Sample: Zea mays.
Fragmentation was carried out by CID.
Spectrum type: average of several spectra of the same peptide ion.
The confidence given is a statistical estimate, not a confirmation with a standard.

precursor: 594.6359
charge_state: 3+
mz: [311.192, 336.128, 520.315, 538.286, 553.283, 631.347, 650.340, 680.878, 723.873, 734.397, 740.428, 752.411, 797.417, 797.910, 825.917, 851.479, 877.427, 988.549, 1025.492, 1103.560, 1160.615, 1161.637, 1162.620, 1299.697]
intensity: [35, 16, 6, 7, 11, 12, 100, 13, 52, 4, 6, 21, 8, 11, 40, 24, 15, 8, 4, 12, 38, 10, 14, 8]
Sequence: MGFFPVDHVTLDYLK (0.99)
Mods: none
Molecular formula: C85H124N18O22S
Cleavages seen: 9 of 14
What each peak is: 336.128 is b3; 538.286 is y4; 650.340 is y11(2+); 723.873 is y12(2+); 734.397 is y6-H2O; 752.411 is y6; 797.417 is y13(2+); 797.910 is y13(2+) iso1; 825.917 is y14(2+); 851.479 is y7; 988.549 is y8; 1103.560 is y9; 1299.697 is y11